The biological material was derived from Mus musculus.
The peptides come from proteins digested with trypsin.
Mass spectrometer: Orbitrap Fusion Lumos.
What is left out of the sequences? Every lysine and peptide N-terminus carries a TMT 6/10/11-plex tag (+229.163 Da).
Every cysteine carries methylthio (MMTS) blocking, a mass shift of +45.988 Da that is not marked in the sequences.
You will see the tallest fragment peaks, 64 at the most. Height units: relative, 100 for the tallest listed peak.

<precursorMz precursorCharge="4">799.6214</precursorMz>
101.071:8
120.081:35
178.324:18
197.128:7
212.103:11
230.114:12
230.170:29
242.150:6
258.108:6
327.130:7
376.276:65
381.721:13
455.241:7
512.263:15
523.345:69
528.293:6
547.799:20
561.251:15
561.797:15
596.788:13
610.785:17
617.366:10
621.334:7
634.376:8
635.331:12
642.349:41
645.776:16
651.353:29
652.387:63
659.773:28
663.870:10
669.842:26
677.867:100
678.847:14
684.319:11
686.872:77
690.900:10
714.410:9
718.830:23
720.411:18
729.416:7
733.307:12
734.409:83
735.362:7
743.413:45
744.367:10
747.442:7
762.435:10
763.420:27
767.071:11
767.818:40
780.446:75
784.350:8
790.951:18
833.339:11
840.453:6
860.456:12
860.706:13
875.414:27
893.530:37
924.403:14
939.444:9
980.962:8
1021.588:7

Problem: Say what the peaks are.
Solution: 376.276: y1 +K; 523.345: y2 +F; 652.387: y3 +E; 780.446: y4 +Q; 893.530: y5 +I; 1021.588: y6 +Q; 714.410: b5; 659.773: b10(2+); 733.307: b11(2+) +F; 634.376: y3-H2O; 762.435: y4-H2O; 763.420: y4-NH3; 381.721: y4-H2O(2+); 840.453: b7-H3PO4; 561.251: b9-H3PO4(2+); 610.785: b10-H3PO4(2+); 684.319: b11-H3PO4(2+); 767.818: b12-H2O(2+); 833.339: b13-H2O(2+); 924.403: b15-H3PO4(2+); 212.103: internal QT-H2O; 230.114: internal QT; 242.150: internal QI; 258.108: internal QE; 101.071: Imm-Q; 120.081: Imm-F; 230.170: cleaved tag

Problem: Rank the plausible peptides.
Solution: RAGAEGS[Phospho]S[Phospho]NVFSMFDQTQIQEFK
P(correct): 0.99

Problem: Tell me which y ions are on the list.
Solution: y1, y2, y3, y4, y5 and y6.

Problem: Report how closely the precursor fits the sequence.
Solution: Referenced to the computed m/z of 799.6210, the error is +0.4 ppm.

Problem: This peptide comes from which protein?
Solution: Myosin regulatory light chain 11 (Myl11, P97457), residues 9 to 31.